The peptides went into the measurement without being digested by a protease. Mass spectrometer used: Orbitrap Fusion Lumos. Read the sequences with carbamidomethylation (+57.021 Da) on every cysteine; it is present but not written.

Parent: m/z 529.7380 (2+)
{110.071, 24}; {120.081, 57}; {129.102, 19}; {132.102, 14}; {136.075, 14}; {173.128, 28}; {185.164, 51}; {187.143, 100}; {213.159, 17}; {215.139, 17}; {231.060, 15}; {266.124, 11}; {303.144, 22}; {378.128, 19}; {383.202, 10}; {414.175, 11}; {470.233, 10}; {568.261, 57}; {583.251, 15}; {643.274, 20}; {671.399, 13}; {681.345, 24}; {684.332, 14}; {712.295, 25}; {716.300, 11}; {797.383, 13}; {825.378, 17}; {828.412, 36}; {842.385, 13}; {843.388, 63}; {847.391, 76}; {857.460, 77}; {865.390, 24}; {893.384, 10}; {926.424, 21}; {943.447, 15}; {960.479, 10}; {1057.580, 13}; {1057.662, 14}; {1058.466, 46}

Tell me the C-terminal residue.
Phenylalanine (F).

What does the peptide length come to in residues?
8 residues.

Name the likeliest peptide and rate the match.
1. DDFIHQHF	0.99

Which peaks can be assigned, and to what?
303.14,y2 +HF
568.26,y4 +HQ
681.35,y5 +I
828.41,y6 +F
943.45,y7 +D
231.06,b2 +DD
378.13,b3 +F
893.38,b7
414.18,y3-NH3
865.39,a7
1058.47,precursor
110.07,imm H
120.08,imm F
Looks chimeric with: VIYDVSHNI (2+), giving y1 132.10, b2 213.16, y3 383.20, y4 470.23, y6 684.33, y7 847.39, y8 960.48